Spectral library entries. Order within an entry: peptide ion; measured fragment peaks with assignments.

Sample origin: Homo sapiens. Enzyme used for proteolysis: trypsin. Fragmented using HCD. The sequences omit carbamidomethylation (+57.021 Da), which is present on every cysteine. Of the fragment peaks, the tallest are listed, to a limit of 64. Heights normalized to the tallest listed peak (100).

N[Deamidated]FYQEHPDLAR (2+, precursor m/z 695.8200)
101.071		8 immonium Q
110.072		17 immonium H
120.081		12 immonium F
129.102		35
130.086		11
136.076		88 immonium Y
141.103		12
143.118		7
147.113		24
169.097		22
171.113		32
175.119		23 y1
181.097		11
185.129		10 int LA
199.108		24
199.180		7
230.081		6
235.108		33 a2
246.158		4 y2
246.178		4
252.134		6
263.103		25 b2
270.145		33
282.183		13
283.143		6
292.130		13 int YQ
354.694		6 y6++
355.233		8
359.240		29 y3
381.145		7
383.229		14
426.165		8 b3
448.277		6
474.245		7
474.732		9 y8-NH3++
483.242		9 y8++
496.314		4
509.286		6
564.776		36 y9++
571.320		100 y5
638.311		18 y10++
664.353		3
683.264		8 b5
687.311		17 parent-NH3++
693.337		9
708.380		64 y6
792.330		10 a6
794.376		15
794.873		17
801.396		6
806.380		4
820.318		20 b6
837.422		44 y7
850.913		14
907.448		8
942.970		10
943.475		16
948.454		10 y8-NH3
964.465		7
965.479		38 y8
1093.510		4
1094.513		9
1128.537		13 y9
1222.628		5
Posterior probability: 99%